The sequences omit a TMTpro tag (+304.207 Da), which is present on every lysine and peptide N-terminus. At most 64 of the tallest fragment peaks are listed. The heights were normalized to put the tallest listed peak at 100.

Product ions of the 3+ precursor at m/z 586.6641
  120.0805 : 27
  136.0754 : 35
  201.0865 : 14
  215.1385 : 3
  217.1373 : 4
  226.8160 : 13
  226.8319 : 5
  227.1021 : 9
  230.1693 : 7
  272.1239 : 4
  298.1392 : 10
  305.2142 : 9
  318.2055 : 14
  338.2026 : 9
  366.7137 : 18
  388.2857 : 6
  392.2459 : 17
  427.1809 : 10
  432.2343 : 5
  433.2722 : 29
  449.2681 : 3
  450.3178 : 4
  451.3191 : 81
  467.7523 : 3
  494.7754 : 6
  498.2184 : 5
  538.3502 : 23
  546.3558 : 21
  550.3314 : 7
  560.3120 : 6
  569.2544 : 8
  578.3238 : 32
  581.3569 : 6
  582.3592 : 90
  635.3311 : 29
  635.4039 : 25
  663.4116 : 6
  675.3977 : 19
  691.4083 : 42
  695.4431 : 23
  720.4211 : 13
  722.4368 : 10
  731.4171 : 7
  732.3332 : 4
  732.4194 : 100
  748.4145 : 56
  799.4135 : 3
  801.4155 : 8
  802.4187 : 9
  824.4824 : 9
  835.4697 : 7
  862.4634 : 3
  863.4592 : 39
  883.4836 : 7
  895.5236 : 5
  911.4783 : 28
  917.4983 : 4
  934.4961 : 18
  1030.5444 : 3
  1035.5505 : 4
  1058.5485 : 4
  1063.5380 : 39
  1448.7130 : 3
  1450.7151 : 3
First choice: QIEGMAEIMK - firm
Modified residues: only the fixed ones | Elemental formula: C64[13C]14H134N14[15N]4O22S2 | Calculated monoisotopic mass: 1756.9713 Da | Precursor error: -0.4 ppm | Explained intensity: 47% | Cleavages seen: 9 of 9 | Taxon: Bdellovibrio bacteriovorus | Precursor neutral mass: 1756.970 Da | Order taken from the database: none
Explained peaks:
* 732.42 = b4
* 582.36 = y2
* 451.32 = y1
* 1063.54 = b7
* 863.46 = b5
* 433.27 = b1
* 695.44 = y3
* 546.36 = b2
* 675.40 = b3
* 934.50 = b6
* 201.09 = internal AE
* 305.21 = tag ion
* 824.48 = y4
* 835.47 = a5
* 895.52 = y5
* 1035.55 = a7
Apparently also in the isolation window: SWLPEAEAAYAQSPSK, charge 4, m/z 586.57; its peaks: y2 538.35, b2 578.32, y3 635.40, b3 691.41, y4 722.44, b5 917.50

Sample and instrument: This sample is of Bdellovibrio bacteriovorus HD100 origin. The sample: strain: HD100 and K-12 MG1655; material: cell pellet; genotype: wild type; medium: Ca/HEPES buffer. Peptides were generated by digestion with trypsin. Mass spectrometer: Orbitrap Fusion Lumos.